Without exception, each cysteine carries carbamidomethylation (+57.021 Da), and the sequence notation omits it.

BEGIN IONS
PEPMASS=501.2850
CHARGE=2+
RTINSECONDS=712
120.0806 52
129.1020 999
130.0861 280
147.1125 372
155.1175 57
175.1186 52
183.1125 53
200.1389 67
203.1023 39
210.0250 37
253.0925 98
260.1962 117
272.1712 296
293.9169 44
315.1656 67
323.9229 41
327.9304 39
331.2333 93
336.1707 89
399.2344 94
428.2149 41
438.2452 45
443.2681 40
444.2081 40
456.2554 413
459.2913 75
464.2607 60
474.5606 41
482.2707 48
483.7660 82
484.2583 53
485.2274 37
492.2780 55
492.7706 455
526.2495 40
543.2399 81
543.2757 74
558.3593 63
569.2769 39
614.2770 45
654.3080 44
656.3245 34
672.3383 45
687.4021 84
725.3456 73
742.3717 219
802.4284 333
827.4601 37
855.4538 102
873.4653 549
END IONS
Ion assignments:
147.1125,y1
260.1962,y2
331.2333,y3
459.2913,y4
558.3593,y5
687.4021,y6
802.4284,y7
873.4653,y8
200.1389,b2
315.1656,b3
444.2081,b4
543.2757,b5
336.1707,b6(2+)
742.3717,b7
855.4538,b8
129.1020,y1-H2O
130.0861,y1-NH3
183.1125,b2-NH3
526.2495,b5-NH3
654.3080,b6-NH3
725.3456,b7-NH3
827.4601,a8
492.2780,p-H2O(2+)
492.7706,p-NH3(2+)
428.2149,internal-EVQA
Hits:
1) KADEVQALK, confident
PTMs: none; Elemental formula: C43H76N12O15; Monoisotopic mass: 1000.5553 Da; Error: +0.1 ppm; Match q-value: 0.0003; Residues whose order the peaks leave open: none

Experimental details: Sample details: material: biological traces on historical clothing; extract: SDS-PAGE single band, trypsin digest. Enzymatic digestion was performed using trypsin. The peptides were measured on Orbitrap Astral.